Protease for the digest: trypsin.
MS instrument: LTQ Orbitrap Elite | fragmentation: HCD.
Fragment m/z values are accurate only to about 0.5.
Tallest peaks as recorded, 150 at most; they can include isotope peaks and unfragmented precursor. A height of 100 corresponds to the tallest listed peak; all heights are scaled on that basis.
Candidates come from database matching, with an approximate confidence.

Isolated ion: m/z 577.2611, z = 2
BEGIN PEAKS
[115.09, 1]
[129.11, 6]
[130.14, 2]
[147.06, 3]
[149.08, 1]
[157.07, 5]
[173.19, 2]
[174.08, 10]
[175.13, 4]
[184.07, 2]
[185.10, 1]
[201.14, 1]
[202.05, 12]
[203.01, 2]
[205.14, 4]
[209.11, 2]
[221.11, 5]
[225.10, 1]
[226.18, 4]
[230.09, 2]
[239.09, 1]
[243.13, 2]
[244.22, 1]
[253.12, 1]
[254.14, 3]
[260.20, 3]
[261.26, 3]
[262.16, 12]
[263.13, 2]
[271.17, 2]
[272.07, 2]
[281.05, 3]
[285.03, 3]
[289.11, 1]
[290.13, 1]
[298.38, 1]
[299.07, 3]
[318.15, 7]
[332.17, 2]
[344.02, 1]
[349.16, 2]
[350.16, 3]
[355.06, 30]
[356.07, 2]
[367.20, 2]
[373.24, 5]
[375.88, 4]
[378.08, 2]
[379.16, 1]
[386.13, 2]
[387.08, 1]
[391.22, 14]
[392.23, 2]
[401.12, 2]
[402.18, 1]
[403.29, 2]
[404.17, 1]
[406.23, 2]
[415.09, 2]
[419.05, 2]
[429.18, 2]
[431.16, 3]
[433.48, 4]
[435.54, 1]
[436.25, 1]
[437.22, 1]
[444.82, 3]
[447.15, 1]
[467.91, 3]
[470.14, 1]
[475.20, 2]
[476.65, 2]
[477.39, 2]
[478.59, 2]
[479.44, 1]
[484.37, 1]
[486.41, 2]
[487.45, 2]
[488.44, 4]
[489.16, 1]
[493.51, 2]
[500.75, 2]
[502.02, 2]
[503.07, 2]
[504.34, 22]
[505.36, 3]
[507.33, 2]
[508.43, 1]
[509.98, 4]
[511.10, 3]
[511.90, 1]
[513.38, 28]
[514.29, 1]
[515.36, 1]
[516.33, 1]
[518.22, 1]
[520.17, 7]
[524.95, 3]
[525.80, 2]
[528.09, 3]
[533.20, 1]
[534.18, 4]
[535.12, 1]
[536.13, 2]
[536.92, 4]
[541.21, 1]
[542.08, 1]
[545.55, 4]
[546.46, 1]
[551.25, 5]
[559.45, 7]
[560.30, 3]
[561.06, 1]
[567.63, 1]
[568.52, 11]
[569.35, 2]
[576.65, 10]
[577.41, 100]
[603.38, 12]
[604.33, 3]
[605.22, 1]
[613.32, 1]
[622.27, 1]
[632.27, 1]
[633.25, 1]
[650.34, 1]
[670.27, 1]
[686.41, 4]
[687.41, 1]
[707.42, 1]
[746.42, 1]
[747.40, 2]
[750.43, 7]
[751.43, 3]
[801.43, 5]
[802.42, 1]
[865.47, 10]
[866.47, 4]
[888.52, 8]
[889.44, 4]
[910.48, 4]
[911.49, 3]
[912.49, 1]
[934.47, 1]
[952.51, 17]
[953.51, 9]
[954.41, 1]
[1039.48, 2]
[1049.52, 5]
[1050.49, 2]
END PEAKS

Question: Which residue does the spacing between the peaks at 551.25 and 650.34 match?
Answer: The gap is 99.09, which matches valine (V), residue mass 99.07.

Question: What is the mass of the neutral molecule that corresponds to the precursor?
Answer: 1152.508 Da, calculated as (m/z − 1.00728) × 2.

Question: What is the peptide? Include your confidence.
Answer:
  NSSDM[Oxidation]VLESR (confidence 99%)

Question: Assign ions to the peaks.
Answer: 157.07 = y1-H2O+; 174.08 = a2+; 175.13 = y1+; 184.07 = b2-H2O+; 202.05 = b2+; 262.16 = y2+; 271.17 = b3-H2O+; 272.07 = b3-NH3+; 289.11 = b3+; 373.24 = y3-H2O+; 375.88 = y6++; 386.13 = b4-H2O+; 391.22 = y3+; 392.23 = y3+ iso1; 433.48 = y7++; 504.34 = y4+; 505.36 = y4+ iso1; 533.20 = b5-H2O+; 534.18 = b5-NH3+; 535.12 = b5-NH3+ iso1; 551.25 = b5+; 568.52 = precursor-H2O++; 603.38 = y5+; 604.33 = y5+ iso1; 632.27 = b6-H2O+; 633.25 = b6-NH3+; 650.34 = b6+; 746.42 = b7-NH3+; 750.43 = y6+; 751.43 = y6+ iso1; 865.47 = y7+; 866.47 = y7+ iso1; 934.47 = y8-H2O+; 952.51 = y8+; 953.51 = y8+ iso1; 1039.48 = y9+

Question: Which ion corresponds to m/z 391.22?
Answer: The peak at m/z 391.22 is y3+: the last 3 residues (ESR), charge 1+.

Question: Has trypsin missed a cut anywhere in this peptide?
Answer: Missed sites: 0.

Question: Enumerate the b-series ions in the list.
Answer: b2, b3, b5 and b6.